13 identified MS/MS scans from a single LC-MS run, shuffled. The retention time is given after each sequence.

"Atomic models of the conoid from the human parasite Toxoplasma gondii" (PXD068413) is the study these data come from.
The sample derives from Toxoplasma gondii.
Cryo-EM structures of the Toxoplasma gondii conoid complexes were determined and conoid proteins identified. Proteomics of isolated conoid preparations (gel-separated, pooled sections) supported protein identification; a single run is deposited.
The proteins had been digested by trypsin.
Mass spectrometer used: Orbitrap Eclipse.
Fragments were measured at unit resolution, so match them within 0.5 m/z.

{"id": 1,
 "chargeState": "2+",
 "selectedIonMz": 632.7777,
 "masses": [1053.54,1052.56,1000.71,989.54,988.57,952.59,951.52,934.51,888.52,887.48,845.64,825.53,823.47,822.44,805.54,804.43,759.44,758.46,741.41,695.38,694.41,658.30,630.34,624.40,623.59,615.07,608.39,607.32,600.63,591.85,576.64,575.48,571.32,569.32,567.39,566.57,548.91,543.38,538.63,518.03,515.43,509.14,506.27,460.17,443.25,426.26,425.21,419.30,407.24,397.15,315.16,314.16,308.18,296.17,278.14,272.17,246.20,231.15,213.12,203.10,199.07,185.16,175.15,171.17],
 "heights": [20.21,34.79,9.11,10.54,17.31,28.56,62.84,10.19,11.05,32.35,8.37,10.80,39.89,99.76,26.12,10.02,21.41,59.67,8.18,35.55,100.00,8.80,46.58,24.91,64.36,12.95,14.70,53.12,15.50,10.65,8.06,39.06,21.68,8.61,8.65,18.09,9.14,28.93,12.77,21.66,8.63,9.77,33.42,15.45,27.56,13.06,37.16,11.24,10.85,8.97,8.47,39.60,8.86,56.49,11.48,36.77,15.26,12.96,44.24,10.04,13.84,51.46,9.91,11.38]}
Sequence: DPTEQSTSM(+15.99)PR
Confidence: 0.99
Lower-ranked matches: -
Fragment annotation: 175.15 y1, 185.16 a2, 213.12 b2, 272.17 y2, 296.17 b3-H2O, 314.16 b3, 419.30 y3, 425.21 b4-H2O, 426.26 b4-H2O M+1, 443.25 b4, 506.27 y4, 571.32 b5, 575.48 y10^2, 607.32 y5, 608.39 y5 M+1, 623.59 parent-H2O^2, 658.30 b6, 694.41 y6, 695.38 y6 M+1, 741.41 b7-H2O, 804.43 y7-H2O, 822.44 y7, 823.47 y7 M+1, 951.52 y8, 952.59 y8 M+1, 1052.56 y9, 1053.54 y9 M+1
Elution time: 12.0 minutes

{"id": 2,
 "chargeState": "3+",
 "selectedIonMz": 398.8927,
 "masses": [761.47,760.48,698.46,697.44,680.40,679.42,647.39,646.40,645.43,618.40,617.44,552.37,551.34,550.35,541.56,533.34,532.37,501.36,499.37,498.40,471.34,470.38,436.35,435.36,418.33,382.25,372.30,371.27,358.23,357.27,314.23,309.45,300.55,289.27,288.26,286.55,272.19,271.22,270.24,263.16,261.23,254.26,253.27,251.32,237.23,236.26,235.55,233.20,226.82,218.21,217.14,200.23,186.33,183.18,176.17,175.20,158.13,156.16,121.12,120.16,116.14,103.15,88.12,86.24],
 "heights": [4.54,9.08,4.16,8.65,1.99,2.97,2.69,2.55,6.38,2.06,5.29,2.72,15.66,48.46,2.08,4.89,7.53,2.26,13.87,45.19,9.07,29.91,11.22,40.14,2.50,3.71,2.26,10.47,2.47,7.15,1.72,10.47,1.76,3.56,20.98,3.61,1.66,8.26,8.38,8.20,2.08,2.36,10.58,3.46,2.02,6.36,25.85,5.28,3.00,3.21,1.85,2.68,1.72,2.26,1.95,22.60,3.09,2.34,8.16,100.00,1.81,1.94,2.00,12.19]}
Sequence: LREVFDFIR
Confidence: 0.99
Lower-ranked matches: -
Fragment annotation: 86.24 immonium L/I, 120.16 immonium F, 158.13 y1-NH3, 175.20 y1, 200.23 b3^2, 218.21 y3^2, 253.27 b2-NH3, 270.24 b2, 288.26 y2, 371.27 a3, 382.25 b3-NH3, 418.33 y3-NH3, 435.36 y3, 436.35 y3 M+1, 498.40 b4, 499.37 b4 M+1, 541.56 y8^2, 550.35 y4, 551.34 y4 M+1, 645.43 b5, 646.40 b5 M+1, 679.42 y5-H2O, 697.44 y5, 698.46 y5 M+1, 760.48 b6, 761.47 b6 M+1
Elution time: 65.5 minutes

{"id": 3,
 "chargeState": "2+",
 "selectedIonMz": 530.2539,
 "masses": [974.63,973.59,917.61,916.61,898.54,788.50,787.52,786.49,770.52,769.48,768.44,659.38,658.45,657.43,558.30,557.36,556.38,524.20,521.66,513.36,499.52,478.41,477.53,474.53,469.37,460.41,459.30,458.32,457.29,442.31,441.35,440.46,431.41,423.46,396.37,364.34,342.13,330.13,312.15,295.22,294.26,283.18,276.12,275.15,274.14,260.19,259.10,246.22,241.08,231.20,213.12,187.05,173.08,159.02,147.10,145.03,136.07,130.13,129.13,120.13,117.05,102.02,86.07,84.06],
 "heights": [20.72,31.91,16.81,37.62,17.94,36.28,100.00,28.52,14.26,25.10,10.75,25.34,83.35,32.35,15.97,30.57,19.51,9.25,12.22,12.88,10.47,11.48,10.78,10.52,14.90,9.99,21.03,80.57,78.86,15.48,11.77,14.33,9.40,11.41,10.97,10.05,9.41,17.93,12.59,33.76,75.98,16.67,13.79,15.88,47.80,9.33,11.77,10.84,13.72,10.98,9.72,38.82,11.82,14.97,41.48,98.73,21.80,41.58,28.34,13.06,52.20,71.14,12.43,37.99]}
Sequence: SGEETVYFK
Confidence: 0.99
Lower-ranked matches: -
Fragment annotation: 117.05 a2, 120.13 immonium F, 129.13 y1-H2O, 130.13 y1-NH3, 136.07 immonium Y, 145.03 b2, 147.10 y1, 246.22 a3, 274.14 b3, 294.26 y2, 457.29 y3, 458.32 y7^2, 556.38 y4, 657.43 y5, 768.44 y6-H2O, 786.49 y6
Elution time: 30.0 minutes

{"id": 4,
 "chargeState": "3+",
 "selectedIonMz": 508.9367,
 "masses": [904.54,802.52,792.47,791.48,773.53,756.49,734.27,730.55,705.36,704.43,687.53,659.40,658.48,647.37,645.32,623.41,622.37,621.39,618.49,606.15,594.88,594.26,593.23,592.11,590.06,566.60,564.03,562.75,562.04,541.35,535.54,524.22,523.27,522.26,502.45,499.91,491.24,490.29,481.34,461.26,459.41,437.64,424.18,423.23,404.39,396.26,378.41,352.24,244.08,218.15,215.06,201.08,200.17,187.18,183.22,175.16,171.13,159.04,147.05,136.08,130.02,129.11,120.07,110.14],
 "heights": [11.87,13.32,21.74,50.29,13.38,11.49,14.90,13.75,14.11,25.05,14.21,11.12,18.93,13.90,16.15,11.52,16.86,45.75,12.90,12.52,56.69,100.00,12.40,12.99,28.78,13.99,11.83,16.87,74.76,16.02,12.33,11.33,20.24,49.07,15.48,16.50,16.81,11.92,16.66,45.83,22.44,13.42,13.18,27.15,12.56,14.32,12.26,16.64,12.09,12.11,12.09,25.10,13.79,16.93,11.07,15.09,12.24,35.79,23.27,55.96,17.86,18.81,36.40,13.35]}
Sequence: VDHAVVISGWGWAK
Confidence: 0.99
Lower-ranked matches: -
Fragment annotation: 110.14 immonium H, 129.11 y1-H2O, 147.05 y1, 159.04 immonium W, 187.18 a2, 200.17 y2-H2O, 215.06 b2, 218.15 y2, 352.24 b3, 396.26 y7^2, 404.39 y3, 423.23 b4, 461.26 y4, 502.45 y9^2, 522.26 b5, 523.27 b5 M+1, 621.39 b6, 622.37 b6 M+1, 647.37 y5, 704.43 y6, 705.36 y6 M+1, 791.48 y7, 792.47 y7 M+1, 904.54 y8
Elution time: 66.2 minutes

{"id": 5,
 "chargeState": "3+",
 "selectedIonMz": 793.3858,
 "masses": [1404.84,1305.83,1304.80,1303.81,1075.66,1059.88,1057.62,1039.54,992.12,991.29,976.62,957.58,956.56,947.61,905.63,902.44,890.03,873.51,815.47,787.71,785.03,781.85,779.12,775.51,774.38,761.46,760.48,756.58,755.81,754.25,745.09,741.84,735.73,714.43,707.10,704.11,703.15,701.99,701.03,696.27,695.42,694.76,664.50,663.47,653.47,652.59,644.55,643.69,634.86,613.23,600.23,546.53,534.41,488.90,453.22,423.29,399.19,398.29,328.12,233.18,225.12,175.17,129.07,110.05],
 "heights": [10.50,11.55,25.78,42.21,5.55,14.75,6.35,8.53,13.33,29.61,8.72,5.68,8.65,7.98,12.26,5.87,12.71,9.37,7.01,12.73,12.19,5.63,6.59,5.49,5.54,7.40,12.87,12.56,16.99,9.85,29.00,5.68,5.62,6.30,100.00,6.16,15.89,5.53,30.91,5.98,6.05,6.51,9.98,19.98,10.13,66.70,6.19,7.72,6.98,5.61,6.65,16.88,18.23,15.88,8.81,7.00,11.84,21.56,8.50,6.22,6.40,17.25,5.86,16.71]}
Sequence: LFHSDC(+57.02)ITTPDDANKEFVIR
Confidence: 0.99
Lower-ranked matches: -
Fragment annotation: 110.05 immonium H, 175.17 y1, 233.18 a2, 398.29 b3, 488.90 y8^2, 534.41 y4, 546.53 y9^2, 600.23 b5, 652.59 y11^2, 663.47 y5, 664.50 y5 M+1, 703.15 y12^2, 707.10 y18^3, 755.81 y19^3, 760.48 b6, 761.46 b6 M+1, 787.71 parent-H2O^3, 873.51 b7, 890.03 y15^2, 905.63 y7, 947.61 y16^2, 956.56 b8-H2O, 957.58 b8-H2O M+1, 976.62 y8, 991.29 y17^2, 1057.62 b9-H2O, 1059.88 y18^2, 1075.66 b9, 1303.81 y11, 1304.80 y11 M+1, 1404.84 y12
Elution time: 61.1 minutes

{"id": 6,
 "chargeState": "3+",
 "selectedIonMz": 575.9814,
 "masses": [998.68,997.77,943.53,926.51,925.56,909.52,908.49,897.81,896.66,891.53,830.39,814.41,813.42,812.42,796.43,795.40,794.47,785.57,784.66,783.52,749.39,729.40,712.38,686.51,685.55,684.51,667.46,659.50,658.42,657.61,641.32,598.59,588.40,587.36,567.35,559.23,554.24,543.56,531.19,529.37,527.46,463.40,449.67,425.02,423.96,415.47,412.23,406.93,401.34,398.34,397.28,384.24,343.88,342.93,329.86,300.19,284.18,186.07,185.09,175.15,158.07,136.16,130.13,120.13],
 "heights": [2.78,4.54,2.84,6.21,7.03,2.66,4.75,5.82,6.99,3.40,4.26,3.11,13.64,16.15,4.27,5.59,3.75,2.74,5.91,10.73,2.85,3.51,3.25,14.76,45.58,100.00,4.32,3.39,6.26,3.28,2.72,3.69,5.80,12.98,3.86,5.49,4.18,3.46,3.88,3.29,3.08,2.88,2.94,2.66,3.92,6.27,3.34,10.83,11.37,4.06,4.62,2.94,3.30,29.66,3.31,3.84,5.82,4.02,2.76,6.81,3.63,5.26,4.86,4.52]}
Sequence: NANTQEATLVPWLLR
Confidence: 0.99
Lower-ranked matches: -
Fragment annotation: 175.15 y1, 186.07 b2, 300.19 b3, 342.93 y5^2, 401.34 y3, 406.93 b8-H2O^2, 529.37 b5, 587.36 y4, 588.40 y4 M+1, 641.32 b6-NH3, 658.42 b6, 659.50 b6 M+1, 667.46 y5-NH3, 684.51 y5, 685.55 y5 M+1, 729.40 b7, 783.52 y6, 784.66 y6 M+1, 812.42 b8-H2O, 830.39 b8, 896.66 y7, 943.53 b9, 997.77 y8, 998.68 y8 M+1
Elution time: 89.1 minutes

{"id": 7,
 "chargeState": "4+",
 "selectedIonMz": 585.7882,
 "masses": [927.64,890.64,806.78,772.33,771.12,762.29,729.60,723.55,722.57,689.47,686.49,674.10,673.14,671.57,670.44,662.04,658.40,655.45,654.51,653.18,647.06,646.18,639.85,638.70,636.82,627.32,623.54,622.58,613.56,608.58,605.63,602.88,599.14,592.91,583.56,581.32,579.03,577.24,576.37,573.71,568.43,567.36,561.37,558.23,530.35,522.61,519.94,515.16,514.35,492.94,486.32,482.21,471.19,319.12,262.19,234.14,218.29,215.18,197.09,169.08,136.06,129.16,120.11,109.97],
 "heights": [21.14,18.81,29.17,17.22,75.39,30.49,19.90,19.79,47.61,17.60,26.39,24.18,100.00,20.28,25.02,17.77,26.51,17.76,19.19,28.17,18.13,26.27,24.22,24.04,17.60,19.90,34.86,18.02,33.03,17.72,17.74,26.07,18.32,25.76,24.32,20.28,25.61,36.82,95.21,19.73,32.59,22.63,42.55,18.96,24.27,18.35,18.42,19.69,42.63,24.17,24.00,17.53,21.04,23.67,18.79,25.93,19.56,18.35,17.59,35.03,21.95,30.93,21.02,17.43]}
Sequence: NFGLEPAAPVGLDGHNQHMHAK
Confidence: 0.99
Lower-ranked matches: -
Fragment annotation: 120.11 immonium F, 129.16 y1-H2O, 218.29 y2, 234.14 a2, 262.19 b2, 319.12 b3, 482.21 y13^3, 486.32 y4, 514.35 y14^3, 561.37 b5, 623.54 y5, 658.40 b6, 673.14 y12^2, 722.57 y13^2, 729.60 b7 or b15-H2O^2, 771.12 y14^2, 806.78 y15^2, 890.64 y17^2
Elution time: 42.6 minutes

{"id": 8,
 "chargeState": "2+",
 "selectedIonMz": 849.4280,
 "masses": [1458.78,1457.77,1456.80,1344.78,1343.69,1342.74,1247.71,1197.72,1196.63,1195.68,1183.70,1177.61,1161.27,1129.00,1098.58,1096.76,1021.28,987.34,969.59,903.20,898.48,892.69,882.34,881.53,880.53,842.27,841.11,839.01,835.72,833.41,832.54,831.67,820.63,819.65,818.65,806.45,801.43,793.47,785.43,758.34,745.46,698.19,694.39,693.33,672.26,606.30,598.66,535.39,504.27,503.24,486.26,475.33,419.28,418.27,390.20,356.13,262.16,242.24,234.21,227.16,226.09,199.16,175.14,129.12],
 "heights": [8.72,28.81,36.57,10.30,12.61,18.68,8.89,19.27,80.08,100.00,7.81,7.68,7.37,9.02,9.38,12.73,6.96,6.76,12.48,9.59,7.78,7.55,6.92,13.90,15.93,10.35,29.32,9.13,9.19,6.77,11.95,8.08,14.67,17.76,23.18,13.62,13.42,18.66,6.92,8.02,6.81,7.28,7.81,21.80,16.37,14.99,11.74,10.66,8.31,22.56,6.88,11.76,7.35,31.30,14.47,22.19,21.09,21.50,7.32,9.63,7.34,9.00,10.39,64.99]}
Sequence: LKNFPEYLSASGESR
Confidence: 0.99
Lower-ranked matches: -
Fragment annotation: 175.14 y1, 242.24 b2, 262.16 y2, 356.13 b3, 475.33 a4, 486.26 b4-NH3, 503.24 b4, 504.27 b4 M+1, 535.39 y5, 598.66 y11^2, 606.30 y6, 693.33 y7, 694.39 y7 M+1, 806.45 y8, 892.69 b7, 969.59 y9, 1098.58 y10, 1177.61 y11-H2O, 1195.68 y11, 1196.63 y11 M+1, 1342.74 y12, 1343.69 y12 M+1, 1456.80 y13, 1457.77 y13 M+1
Elution time: 47.1 minutes

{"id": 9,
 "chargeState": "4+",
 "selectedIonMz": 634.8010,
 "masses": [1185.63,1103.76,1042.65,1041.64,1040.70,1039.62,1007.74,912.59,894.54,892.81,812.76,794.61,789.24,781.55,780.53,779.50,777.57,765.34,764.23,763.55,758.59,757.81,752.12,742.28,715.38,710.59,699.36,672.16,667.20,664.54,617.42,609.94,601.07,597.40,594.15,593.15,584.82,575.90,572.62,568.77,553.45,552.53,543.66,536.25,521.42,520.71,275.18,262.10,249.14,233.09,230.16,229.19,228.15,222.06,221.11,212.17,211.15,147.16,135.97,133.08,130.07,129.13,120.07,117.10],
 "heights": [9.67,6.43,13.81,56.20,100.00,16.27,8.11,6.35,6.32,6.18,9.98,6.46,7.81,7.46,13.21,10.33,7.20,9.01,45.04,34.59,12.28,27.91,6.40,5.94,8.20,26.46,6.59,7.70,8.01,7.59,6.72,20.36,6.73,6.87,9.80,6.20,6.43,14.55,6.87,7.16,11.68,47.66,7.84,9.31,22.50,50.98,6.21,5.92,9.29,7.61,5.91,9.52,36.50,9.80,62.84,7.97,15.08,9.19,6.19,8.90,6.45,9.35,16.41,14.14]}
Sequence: TFC(+57.02)NATQHKDDDPNDLKELFK
Confidence: 0.99
Lower-ranked matches: -
Fragment annotation: 120.07 immonium F, 129.13 y1-H2O, 147.16 y1, 221.11 a2, 249.14 b2, 536.25 y4, 552.53 y9^2, 594.15 b5, 609.94 y10^2, 664.54 y5, 667.20 y11^2 or a6, 672.16 y17^3, 763.55 y19^3, 777.57 y6, 789.24 y13^2, 812.76 y20^3, 912.59 y15-H2O^2, 1007.74 y17^2, 1103.76 y9
Elution time: 52.1 minutes

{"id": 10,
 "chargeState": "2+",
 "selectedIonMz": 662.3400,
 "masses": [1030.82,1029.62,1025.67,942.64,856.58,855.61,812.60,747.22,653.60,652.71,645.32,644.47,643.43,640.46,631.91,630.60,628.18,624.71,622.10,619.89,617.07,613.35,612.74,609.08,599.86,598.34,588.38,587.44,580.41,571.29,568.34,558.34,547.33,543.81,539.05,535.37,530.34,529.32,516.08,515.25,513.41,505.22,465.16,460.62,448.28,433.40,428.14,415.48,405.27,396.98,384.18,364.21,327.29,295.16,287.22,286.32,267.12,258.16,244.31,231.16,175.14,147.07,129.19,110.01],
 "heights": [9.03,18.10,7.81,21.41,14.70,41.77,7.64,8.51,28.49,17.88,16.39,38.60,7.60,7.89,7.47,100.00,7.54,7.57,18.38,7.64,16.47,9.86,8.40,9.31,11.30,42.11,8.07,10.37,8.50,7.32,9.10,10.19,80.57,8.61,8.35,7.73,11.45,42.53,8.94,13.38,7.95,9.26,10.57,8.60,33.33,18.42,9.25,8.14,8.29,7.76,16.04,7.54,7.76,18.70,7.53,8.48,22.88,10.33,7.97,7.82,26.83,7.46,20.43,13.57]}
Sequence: M(+15.99)FSSPTKPASVR
Confidence: 0.99
Lower-ranked matches: -
Fragment annotation: 175.14 y1, 267.12 a2, 295.16 b2, 364.21 b3-H2O, 515.25 y10^2, 529.32 y5, 530.34 y5 M+1, 640.46 y6-NH3, 653.60 parent-H2O^2, 855.61 y8, 856.58 y8 M+1, 942.64 y9, 1029.62 y10, 1030.82 y10 M+1
Elution time: 17.2 minutes

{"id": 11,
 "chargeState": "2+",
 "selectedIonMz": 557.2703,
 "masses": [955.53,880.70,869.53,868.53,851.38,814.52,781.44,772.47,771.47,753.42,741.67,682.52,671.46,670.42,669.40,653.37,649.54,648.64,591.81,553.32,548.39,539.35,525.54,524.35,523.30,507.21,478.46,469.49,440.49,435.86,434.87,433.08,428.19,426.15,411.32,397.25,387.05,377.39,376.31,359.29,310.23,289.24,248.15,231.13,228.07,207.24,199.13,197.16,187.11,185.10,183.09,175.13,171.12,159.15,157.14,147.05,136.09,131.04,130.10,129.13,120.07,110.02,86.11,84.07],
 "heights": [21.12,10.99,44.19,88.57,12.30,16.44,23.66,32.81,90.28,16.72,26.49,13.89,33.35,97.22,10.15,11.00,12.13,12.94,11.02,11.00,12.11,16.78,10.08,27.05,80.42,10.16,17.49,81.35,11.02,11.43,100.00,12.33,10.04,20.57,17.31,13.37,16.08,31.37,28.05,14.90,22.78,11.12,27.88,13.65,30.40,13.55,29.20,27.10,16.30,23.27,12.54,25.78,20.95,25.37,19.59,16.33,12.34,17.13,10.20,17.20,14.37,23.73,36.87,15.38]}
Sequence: ASSPTFFSNR
Confidence: 0.99
Lower-ranked matches: -
Fragment annotation: 120.07 immonium F, 157.14 y1-H2O, 159.15 b2, 175.13 y1, 228.07 b3-H2O, 289.24 y2, 376.31 y3, 434.87 y7^2, 478.46 y8^2, 523.30 y4, 524.35 y4 M+1, 548.39 parent-H2O^2, 653.37 y5-NH3, 670.42 y5, 671.46 y5 M+1, 753.42 y6-H2O, 771.47 y6, 772.47 y6 M+1, 868.53 y7, 869.53 y7 M+1, 955.53 y8
Elution time: 33.5 minutes

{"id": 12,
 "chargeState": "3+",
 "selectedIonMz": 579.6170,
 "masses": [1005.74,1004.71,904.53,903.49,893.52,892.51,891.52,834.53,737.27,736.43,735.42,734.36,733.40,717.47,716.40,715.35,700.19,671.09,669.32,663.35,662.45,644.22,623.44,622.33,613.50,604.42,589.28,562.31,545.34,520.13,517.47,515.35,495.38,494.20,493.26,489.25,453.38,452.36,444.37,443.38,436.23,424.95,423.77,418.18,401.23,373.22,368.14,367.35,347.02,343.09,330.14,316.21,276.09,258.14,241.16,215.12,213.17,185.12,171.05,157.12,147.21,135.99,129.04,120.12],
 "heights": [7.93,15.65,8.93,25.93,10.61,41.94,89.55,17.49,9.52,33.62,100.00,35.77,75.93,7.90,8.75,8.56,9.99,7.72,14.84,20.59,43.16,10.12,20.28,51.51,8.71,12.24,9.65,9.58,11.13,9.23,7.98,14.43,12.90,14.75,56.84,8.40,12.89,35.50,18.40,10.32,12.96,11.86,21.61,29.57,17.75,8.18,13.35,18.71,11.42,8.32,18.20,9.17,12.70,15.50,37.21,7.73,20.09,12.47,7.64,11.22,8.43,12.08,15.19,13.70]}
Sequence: QM(+15.99)AAPFAIGVLEGC(+57.02)EK
Confidence: 0.99
Lower-ranked matches: -
Fragment annotation: 120.12 immonium F, 147.21 y1, 258.14 b2-H2O or y2-H2O, 276.09 b2 or y2, 330.14 b3-NH3, 401.23 b4-NH3, 423.77 b8^2, 436.23 y3, 443.38 b9-H2O^2, 452.36 b9^2, 493.26 y4, 494.20 y4 M+1, 515.35 b5, 622.33 y5, 623.44 y5 M+1, 662.45 b6, 663.35 b6 M+1, 715.35 b7-H2O, 716.40 b7-NH3, 733.40 b7, 734.36 b7 M+1, 735.42 y6, 736.43 y6 M+1, 834.53 y7, 891.52 y8, 892.51 y8 M+1, 903.49 b9, 904.53 b9 M+1, 1004.71 y9, 1005.74 y9 M+1
Elution time: 76.8 minutes

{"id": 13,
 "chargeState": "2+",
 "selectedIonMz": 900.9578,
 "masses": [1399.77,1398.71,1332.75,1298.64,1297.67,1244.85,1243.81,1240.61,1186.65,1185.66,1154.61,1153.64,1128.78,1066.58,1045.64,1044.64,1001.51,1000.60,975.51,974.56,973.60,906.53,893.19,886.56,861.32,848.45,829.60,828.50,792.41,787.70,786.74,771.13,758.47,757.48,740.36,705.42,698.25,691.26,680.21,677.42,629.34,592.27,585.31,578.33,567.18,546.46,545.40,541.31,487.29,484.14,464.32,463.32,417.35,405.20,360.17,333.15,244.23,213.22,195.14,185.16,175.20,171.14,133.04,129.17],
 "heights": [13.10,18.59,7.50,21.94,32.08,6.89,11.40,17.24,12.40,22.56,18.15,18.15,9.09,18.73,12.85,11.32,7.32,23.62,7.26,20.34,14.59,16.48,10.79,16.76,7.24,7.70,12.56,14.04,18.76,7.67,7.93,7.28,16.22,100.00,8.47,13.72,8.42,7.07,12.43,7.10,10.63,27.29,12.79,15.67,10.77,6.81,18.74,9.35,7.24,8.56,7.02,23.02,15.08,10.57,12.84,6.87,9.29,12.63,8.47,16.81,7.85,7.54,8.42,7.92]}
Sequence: KAASEAAQAPAQVSSDAAK
Confidence: 0.99
Lower-ranked matches: -
Fragment annotation: 129.17 y1-H2O, 463.32 b10^2, 487.29 b5, 541.31 b6-NH3, 578.33 y6, 629.34 b7, 677.42 y7, 740.36 b8-NH3, 757.48 b8, 758.47 b8 M+1, 792.41 b17^2 or y17-H2O^2, 828.50 b9, 973.60 y10, 1044.64 y11, 1154.61 y12-H2O, 1243.81 y13, 1244.85 y13 M+1, 1297.67 y14-NH3, 1298.64 y14-NH3 M+1
Elution time: 16.5 minutes